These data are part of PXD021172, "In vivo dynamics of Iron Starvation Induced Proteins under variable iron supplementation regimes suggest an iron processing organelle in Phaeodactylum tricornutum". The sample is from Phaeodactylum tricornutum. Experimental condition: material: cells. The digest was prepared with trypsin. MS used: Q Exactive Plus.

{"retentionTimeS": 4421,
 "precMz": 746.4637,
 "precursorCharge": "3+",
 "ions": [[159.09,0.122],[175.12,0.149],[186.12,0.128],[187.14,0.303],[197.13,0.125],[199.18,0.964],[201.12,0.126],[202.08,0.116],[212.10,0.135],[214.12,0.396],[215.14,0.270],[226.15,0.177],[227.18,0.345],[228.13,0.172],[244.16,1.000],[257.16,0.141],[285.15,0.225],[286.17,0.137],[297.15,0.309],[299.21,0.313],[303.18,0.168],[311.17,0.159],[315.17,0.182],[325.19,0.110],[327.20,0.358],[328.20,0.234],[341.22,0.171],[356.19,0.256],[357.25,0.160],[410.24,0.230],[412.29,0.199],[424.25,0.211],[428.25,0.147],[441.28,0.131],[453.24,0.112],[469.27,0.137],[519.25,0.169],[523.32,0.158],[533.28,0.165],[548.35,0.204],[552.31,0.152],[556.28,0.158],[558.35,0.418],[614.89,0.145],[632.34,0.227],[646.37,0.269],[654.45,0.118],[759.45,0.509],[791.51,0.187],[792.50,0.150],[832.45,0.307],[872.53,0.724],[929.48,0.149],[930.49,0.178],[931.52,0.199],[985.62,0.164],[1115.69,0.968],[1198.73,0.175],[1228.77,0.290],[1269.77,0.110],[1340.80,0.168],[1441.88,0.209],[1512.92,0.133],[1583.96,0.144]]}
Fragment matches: 244.16 [y2 +PK], 357.25 [y3 +L], 654.45 [y6 +AIL], 791.51 [y7 +H], 1115.69 [y10 +PNI], 558.35 [y10 2+], 1228.77 [y11 +L], 614.89 [y11 2+], 1441.88 [y14 +GGV], 1512.92 [y15 +A], 227.18 [b2 +LL], 341.22 [b4 +GG], 226.15 [y2-H2O], 523.32 [b6-H2O], 199.18 [a2], 214.12 [internal-GGV], 228.13 [internal-LGG], 285.15 [internal-AGGV], 286.17 [internal-TIA], 315.17 [internal-GGVT], 325.19 [internal-LPN], 327.20 [internal-LGGV], 424.25 [internal-VLPN], 533.28 [internal-PNIHA], 646.37 [internal-PNIHAI]
Interpretation: LLGGVTIAAGGVLPNIHAILLPK (0.90)
Mods: none | Formula: C105H181N27O26 | Calculated mass: 2236.3671 Da | Explained intensity: 49% | Bond coverage: 10 of 22 | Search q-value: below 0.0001 | Protein match: Histone H2A (PTTT1_LOCUS54845, A0A8J9X9J9) | Taxon: Phaeodactylum tricornutum | Observed mass: 2236.369 Da | Order not shown by the fragments: V5-A8, G10-V12, P14-I16, A18-L20, P22-K23